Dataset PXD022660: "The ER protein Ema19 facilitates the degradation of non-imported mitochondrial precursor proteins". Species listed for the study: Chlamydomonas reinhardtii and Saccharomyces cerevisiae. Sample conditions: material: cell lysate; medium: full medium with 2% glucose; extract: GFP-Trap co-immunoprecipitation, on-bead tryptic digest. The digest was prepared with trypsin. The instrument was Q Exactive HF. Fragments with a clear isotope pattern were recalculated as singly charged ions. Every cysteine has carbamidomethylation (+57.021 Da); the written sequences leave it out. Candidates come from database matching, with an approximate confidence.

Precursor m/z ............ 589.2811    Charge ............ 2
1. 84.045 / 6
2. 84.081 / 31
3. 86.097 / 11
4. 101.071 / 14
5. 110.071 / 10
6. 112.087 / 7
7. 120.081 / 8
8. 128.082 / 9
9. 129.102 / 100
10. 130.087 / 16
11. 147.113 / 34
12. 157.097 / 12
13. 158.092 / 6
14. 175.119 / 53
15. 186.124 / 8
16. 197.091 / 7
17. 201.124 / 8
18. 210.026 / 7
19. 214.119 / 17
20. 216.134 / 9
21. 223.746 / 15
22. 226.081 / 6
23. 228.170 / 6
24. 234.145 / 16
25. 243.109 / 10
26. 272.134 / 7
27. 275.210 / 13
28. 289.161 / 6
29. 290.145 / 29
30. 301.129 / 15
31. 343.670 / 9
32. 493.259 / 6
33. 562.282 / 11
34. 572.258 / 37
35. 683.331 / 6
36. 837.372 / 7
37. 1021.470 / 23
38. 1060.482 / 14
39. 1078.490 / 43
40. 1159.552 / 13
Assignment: VGSGGHW[+3.9949]SATSK
Probability correct: 90%
Lower-ranked matches: -
Modifications: oxidation to kynurenine on W7; Theoretical neutral mass: 1176.5524 Da; Mass error: -4.0 ppm; Matched intensity: 48%; Bond coverage: 6 of 11; Protein: Phosphatidylethanolamine N-methyltransferase (CHO2, P05374); Location: 708-719; Protein's organism: Saccharomyces cerevisiae; Order taken from the database: S3-H6, S8-T10
Assigned peaks:
147.113	y1
234.145	y2
493.259	y5
683.331	y6
1021.470	y10
1078.490	y11
157.097	b2
130.087	y1-NH3
1060.482	y11-H2O
129.102	a2
216.134	a3
84.081	imm. K-NH3
110.071	imm. H